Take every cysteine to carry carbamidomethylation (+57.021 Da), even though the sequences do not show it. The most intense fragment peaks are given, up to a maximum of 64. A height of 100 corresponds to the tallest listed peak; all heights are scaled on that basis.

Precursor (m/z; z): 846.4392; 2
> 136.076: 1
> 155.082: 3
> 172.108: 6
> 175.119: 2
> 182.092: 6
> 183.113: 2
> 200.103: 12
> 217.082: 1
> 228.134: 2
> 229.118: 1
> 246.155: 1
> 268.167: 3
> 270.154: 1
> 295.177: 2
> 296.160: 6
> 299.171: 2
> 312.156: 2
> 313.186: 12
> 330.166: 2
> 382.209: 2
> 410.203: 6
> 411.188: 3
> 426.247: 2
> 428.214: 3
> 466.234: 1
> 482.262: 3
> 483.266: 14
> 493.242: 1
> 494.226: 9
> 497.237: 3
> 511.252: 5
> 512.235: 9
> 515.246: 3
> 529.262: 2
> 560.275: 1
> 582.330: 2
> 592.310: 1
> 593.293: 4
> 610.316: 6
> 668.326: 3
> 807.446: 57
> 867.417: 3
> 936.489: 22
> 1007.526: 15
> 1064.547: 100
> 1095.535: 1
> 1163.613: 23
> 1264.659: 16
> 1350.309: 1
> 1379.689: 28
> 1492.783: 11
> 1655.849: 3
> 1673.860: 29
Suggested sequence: QAIDTVGAEPQVGPGPR, probability 0.99
PTMs: none
Precursor mass error: -0.0 ppm
Intensity explained: 84%
Cleavages seen: 12 of 16
Residues whose order the peaks leave open: Q1-A2, P10-Q11, P14-P16
Marked peaks: y1 +R 175.12, y4 +PGP 426.25, y5 +G 483.27, y6 +V 582.33, y8 +PQ 807.45, y9 +E 936.49, y10 +A 1007.53, y11 +G 1064.55, y12 +V 1163.61, y13 +T 1264.66, y14 +D 1379.69, y15 +I 1492.78, b2 +QA 200.10, b3 +I 313.19, b4 +D 428.21, b5 +T 529.26, b2-18 182.09, b3-18 295.18, b3-17 296.16, b4-18 410.20, b4-17 411.19, b5-18 511.25, b5-17 512.24, b6-18 610.32, b7-17 668.33, b9-18 867.42, a2 172.11, internal GP 155.08, internal DT 217.08, internal QV 228.13, internal ID 229.12, internal IDT-18 312.16, internal IDT 330.17, internal PQVG 382.21

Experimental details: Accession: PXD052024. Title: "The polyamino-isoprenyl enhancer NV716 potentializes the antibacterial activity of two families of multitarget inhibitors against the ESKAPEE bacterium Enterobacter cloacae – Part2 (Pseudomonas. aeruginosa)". The sample under study is from Pseudomonas aeruginosa BWHPSA046. Experimental condition: strain: PAO1; material: total cell lysate; extract: streptavidin enrichment of desthiobiotin-clicked proteins. Protease used: trypsin. The instrument was Q Exactive Plus. Processing: isotope clusters collapsed and converted to charge 1; other peaks left as measured.